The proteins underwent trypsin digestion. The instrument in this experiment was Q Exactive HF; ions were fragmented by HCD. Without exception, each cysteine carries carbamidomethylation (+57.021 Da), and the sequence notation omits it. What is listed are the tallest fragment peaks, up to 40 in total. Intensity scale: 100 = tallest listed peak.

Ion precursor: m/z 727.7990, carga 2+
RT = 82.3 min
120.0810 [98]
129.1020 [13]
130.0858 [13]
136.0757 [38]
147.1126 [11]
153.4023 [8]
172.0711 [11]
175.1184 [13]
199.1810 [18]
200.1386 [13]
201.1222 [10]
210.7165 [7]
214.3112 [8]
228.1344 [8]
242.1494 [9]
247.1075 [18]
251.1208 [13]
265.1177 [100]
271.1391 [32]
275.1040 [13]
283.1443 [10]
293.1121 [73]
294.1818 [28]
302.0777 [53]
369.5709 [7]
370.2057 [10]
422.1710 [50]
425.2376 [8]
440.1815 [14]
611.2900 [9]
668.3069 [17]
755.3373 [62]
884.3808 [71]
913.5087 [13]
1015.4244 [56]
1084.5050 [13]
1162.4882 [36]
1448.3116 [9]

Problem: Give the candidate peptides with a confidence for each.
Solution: {"EYFMESGGMEFK": "near certain, 99%"}

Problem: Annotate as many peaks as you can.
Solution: a2+ 265.1177, imm F 120.0810, b2+ 293.1121, y8+ 884.3808, y7+ 755.3373, y9+ 1015.4244, b3-H2O+ 422.1710, imm Y 136.0757, y10+ 1162.4882, y2+ 294.1818, y6+ 668.3069, b3+ 440.1815, b2-H2O+ 275.1040, y1-NH3+ 130.0858, y1-H2O+ 129.1020, y1+ 147.1126, y5+ 611.2900

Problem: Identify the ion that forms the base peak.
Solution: m/z 265.1177 is due to a2+, that is, the first 2 residues (EY), charge 1+, minus CO.